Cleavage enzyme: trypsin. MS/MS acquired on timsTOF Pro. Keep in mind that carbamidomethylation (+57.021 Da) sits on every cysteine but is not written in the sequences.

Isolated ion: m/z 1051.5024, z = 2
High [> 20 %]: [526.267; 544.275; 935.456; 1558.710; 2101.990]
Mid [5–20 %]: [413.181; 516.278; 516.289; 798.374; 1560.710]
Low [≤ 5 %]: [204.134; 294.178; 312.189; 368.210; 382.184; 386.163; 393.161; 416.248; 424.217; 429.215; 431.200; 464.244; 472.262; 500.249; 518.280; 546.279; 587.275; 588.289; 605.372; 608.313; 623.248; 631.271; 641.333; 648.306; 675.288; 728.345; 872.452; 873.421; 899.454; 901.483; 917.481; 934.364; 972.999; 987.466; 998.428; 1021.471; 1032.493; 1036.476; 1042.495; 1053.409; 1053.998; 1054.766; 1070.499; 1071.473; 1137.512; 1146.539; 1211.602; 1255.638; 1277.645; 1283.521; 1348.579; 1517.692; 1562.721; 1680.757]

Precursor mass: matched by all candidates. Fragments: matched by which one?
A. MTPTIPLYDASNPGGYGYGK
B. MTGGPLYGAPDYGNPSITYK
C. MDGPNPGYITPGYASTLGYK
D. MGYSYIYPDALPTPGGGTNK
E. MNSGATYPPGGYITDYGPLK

Answer: A
b and y ions matched: 13 for A, 1 for B, 0 for C, 0 for D and 0 for E.

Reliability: 99%
Matched peaks: 204.13 = y2, 294.18 = int. PTI-H2O, 312.19 = int. PTI, 413.18 = b4-H2O, 424.22 = y4, 431.20 = b4, 526.27 = b5-H2O, 544.28 = b5, 587.28 = y5, 641.33 = b6, 798.37 = y8, 899.45 = b8-H2O, 917.48 = b8, 935.46 = y18++, 1032.49 = b9, 1042.50 = p-H2O++, 1070.50 = y11, 1348.58 = y13, 1558.71 = y15, 2101.99 = p